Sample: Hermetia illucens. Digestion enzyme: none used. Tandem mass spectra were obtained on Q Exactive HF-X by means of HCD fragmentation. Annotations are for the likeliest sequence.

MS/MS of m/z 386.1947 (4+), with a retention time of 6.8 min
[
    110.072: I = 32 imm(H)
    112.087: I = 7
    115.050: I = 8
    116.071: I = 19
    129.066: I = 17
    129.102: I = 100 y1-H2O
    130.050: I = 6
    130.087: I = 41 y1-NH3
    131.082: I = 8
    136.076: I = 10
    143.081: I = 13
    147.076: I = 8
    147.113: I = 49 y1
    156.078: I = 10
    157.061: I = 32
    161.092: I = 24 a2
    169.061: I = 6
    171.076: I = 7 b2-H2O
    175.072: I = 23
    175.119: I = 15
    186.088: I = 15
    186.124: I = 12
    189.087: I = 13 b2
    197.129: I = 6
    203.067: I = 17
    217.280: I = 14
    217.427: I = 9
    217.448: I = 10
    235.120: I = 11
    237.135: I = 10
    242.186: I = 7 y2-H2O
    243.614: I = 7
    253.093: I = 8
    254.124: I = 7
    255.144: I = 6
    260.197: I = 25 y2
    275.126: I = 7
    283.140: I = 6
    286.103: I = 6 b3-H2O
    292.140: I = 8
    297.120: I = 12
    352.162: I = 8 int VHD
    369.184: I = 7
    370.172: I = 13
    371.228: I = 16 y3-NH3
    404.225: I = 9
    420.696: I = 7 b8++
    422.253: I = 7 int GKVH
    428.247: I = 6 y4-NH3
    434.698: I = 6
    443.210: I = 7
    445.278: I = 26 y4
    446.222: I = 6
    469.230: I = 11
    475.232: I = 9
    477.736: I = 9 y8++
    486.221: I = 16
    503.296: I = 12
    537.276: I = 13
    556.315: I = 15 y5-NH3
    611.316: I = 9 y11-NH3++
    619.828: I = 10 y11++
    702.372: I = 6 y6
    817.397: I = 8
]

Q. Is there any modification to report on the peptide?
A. None.

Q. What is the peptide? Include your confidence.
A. TSDGKVHDEQGQLK [0.99]

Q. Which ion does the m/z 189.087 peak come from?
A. The ion b2 accounts for m/z 189.087: the first 2 residues (TS), charge 1+.

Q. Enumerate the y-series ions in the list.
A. y1, y2, y4, y6, y8 and y11.

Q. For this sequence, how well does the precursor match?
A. theoretical_mz=386.1943; error=+1.0 ppm.